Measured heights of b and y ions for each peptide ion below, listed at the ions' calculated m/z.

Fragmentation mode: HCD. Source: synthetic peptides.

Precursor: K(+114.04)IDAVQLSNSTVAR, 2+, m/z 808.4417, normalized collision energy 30
175.119[9] "y1"
246.156[8] "y2"
345.224[3] "y3"
356.229[19] "b2"
446.272[3] "y4"
471.256[15] "b3"
485.272[2] "b8++"
533.304[8] "y5"
542.293[15] "b4"
641.362[26] "b5"
647.347[11] "y6"
734.379[52] "y7"
769.420[10] "b6"
847.463[46] "y8"
882.504[6] "b7"
969.536[3] "b8"
975.522[95] "y9"
1074.590[44] "y10"
1145.627[33] "y11"
1260.654[100] "y12"
1373.738[11] "y13"

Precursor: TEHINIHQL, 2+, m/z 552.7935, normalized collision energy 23
132.102[3] "y1"
231.098[7] "b2"
260.160[15] "y2"
368.156[20] "b3"
397.219[14] "y3"
423.217[7] "b7++"
437.748[100] "y7++"
481.241[13] "b4"
487.246[63] "b8++"
502.270[5] "y8++"
510.303[5] "y4"
595.283[5] "b5"
624.346[19] "y5"
708.367[13] "b6"
737.430[20] "y6"
845.426[26] "b7"
874.489[16] "y7"

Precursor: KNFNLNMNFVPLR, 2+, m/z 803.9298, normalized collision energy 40
175.119[100] "y1"
243.145[10] "b2"
288.203[12] "y2"
385.256[52] "y3"
390.214[11] "b3"
484.324[13] "y4"
631.393[7] "y5"
745.436[14] "y6"
876.476[19] "y7"
990.519[34] "y8"
1103.603[17] "y9"
1217.646[18] "y10"
1364.714[13] "y11"
1478.757[6] "y12"

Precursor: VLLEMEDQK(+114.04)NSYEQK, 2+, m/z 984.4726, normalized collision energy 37
147.113[12] "y1"
213.160[100] "b2"
275.171[14] "y2"
326.244[18] "b3"
404.214[10] "y3"
455.286[9] "b4"
567.277[14] "y4"
654.309[19] "y5"
768.352[26] "y6"
1010.490[11] "y7"
1253.576[6] "y9"
1382.618[7] "y10"

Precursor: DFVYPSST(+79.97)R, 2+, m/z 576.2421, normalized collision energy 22
175.119[2] "y1"
263.103[51] "b2"
314.129[7] "y5++"
362.171[68] "b3"
395.660[11] "y6++"
445.194[4] "y7++"
525.234[14] "b4"
530.197[6] "y4"
627.250[100] "y5"
790.313[60] "y6"
889.382[21] "y7"

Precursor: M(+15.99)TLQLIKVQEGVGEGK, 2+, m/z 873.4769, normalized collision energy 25
147.113[36] "y1"
204.134[43] "y2"
249.090[29] "b2"
362.174[14] "b3"
390.198[57] "y4"
490.233[29] "b4"
546.288[29] "y6"
603.317[50] "b5"
675.331[14] "y7"
716.401[36] "b6"
749.435[29] "y14++"
799.959[7] "y15++"
803.389[43] "y8"
902.458[50] "y9"
943.565[29] "b8"
1030.553[100] "y10"
1143.637[57] "y11"
1256.721[36] "y12"
1257.687[14] "b11"
1356.755[29] "b12"
1384.779[36] "y13"
1542.820[21] "b14"

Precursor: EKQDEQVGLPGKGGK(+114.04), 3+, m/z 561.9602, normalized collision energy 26
329.188[60] "y6++"
375.199[2] "y3"
379.669[3] "b6++"
385.730[3] "y7++"
429.204[3] "b7++"
457.714[11] "b8++"
501.230[1] "b4"
503.294[1] "y4"
514.256[7] "b9++"
560.315[4] "y5"
630.273[1] "b5"
657.368[100] "y6"
712.362[1] "b14++"
758.332[8] "b6"
770.452[5] "y7"
827.473[13] "y8"
857.400[3] "b7"
914.421[28] "b8"
926.542[2] "y9"
1027.505[15] "b9"